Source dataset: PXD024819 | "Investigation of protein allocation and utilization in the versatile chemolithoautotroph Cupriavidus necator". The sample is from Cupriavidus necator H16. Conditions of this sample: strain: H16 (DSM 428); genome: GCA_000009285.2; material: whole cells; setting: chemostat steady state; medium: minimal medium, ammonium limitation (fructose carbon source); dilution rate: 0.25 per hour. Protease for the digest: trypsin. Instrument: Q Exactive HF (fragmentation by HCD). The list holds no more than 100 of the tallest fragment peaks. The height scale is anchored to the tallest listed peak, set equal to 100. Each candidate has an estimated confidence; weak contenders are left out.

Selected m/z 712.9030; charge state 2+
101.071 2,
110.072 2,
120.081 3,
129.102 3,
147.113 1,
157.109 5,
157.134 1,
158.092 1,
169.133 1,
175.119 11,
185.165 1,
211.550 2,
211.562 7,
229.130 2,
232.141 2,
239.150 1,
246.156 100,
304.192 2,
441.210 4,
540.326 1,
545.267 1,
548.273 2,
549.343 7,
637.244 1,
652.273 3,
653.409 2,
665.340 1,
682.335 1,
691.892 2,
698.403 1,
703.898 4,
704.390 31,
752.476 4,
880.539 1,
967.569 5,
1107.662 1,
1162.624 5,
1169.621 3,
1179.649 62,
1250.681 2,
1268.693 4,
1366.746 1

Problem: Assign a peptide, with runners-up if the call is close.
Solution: RVGGGLLVQSPDAR
Confidence in the match: very high

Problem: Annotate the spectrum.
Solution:
ion	m/z
imm Q	101.071
y1-H2O	157.109
y1-NH3	158.092
y1	175.119
y2-NH3	229.130
b2-NH3	239.150
y2	246.156
y4-NH3	441.210
b6	540.326
y5	545.267
b7	653.409
precursor-H2O^2	703.898
precursor-NH3^2	704.390
b8	752.476
b9	880.539
b10	967.569
b12-NH3	1162.624
y12	1169.621
b12	1179.649
b13	1250.681
y13	1268.693